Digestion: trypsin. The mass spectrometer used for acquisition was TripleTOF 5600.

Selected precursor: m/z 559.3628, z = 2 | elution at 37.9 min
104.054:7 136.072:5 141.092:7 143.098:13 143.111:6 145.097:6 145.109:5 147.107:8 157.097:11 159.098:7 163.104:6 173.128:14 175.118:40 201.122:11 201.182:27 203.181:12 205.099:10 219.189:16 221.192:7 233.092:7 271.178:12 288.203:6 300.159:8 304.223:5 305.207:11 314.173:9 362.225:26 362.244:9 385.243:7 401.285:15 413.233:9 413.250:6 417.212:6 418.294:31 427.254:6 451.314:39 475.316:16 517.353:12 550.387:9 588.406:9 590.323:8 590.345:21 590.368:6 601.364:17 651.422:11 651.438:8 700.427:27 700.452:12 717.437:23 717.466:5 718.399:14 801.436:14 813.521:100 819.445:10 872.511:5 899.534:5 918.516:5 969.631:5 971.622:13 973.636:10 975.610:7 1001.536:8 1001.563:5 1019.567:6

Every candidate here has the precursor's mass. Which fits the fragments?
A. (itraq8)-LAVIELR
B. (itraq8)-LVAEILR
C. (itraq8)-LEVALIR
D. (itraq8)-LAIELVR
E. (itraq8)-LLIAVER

B, namely (itraq8)-LVAEILR. Totals of matched b and y ions: 5 for A, 8 for B, 6 for C, 3 for D and 3 for E.

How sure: 99%
Peaks accounted for: y_1 (175.118), y_2 (288.203), y_3 (401.285), y_5 (601.364), y_6 (700.427), b_1 (418.294), b_3 (588.406), b_4 (717.437), y_2-NH3 (271.178), AEIL internal (427.254)